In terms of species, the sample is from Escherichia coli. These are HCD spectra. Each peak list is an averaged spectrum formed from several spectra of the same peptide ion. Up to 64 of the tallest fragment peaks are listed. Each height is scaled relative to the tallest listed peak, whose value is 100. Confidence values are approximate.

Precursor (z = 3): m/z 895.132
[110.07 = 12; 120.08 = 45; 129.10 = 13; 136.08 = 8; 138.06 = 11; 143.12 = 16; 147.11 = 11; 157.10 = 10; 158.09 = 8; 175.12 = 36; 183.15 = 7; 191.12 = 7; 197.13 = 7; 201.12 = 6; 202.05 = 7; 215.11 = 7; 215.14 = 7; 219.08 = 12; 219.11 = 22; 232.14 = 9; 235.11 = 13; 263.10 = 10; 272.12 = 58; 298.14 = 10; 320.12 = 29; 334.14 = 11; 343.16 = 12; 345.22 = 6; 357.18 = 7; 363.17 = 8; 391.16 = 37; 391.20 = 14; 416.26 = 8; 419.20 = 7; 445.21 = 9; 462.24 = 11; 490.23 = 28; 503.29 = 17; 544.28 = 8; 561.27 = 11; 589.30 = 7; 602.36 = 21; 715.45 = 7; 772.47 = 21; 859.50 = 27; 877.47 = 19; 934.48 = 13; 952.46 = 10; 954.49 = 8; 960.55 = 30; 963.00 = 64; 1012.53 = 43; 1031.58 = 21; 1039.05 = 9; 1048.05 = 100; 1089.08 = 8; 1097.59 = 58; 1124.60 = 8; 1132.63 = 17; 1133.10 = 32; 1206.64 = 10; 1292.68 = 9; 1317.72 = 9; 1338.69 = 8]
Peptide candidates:
1) VGDFAVAVGNPFGLGQTATSGIVSALGR with a sodium ion in place of a proton (+21.982 Da) (unlocalised), almost certain, 99%
Source protein: Periplasmic pH-dependent serine endoprotease DegQ (degQ, P39099) | Position in protein: 164-191 | Organism: Escherichia coli
Identified fragments:
m/z 120.08: immonium F
m/z 175.12: y1
m/z 960.55: y10
m/z 859.50: y9
m/z 1031.58: y11
m/z 602.36: y6
m/z 772.47: y8
m/z 503.29: y5
m/z 1132.63: y12
m/z 129.10: a2
m/z 157.10: b2
m/z 952.46: b10
m/z 232.14: y2
m/z 1317.72: y14
m/z 158.09: y1-NH3
m/z 416.26: y4
m/z 215.11: y2-NH3
m/z 715.45: y7
m/z 345.22: y3